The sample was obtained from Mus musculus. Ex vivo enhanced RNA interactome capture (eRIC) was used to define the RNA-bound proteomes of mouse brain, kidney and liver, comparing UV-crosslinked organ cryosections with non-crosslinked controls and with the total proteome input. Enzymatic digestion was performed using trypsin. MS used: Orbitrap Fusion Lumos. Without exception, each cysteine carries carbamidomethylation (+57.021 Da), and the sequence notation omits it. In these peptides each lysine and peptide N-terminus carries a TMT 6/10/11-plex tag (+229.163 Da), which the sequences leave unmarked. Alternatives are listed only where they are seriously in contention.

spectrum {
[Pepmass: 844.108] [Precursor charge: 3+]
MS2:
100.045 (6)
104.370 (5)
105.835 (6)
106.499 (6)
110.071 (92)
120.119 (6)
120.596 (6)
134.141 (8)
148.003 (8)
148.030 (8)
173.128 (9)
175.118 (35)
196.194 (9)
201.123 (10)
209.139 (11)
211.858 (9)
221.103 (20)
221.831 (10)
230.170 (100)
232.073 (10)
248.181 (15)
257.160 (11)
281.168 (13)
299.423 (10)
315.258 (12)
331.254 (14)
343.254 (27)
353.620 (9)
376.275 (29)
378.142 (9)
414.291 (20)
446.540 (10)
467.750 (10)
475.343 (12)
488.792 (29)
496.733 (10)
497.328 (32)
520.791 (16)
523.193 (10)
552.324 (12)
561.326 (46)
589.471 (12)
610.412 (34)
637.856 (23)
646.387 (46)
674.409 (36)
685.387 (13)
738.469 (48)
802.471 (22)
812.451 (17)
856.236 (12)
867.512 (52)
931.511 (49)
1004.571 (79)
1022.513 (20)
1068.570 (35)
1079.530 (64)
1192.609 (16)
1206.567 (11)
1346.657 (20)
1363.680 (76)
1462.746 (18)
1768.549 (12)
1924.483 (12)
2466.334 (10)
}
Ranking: {"LAM(+15.99)LQEHVGNLGSSSDLASTVR": "almost certain"}
Molecular formula: C103[13C]4H181N30[15N]O37S
Cleavages seen: 13 of 21
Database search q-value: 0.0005
Protein: Cytoskeleton-associated protein 4 (Ckap4, Q8BMK4)
Protein's organism: Mus musculus
Stretches of unproven order: G9-N10, S13-D16, L17-V21
Matched peaks: 175.118 is y1 | 646.387 is y6 | 1022.513 is y10 | 1079.530 is y11 | 1192.609 is y12 | 1363.680 is y14 | 1462.746 is y15 | 343.254 is b1 | 414.291 is b2 | 561.326 is b3 | 674.409 is b4 | 802.471 is b5 | 931.511 is b6 | 1068.570 is b7 | 257.160 is y2-NH3 | 1346.657 is y14-NH3 | 497.328 is b3-CH4SO | 610.412 is b4-CH4SO | 738.469 is b5-CH4SO | 867.512 is b6-CH4SO | 1004.571 is b7-CH4SO | 315.258 is a1 | 173.128 is internal TV-CO | 201.123 is internal TV | 110.071 is H immonium | 230.170 is cleaved tag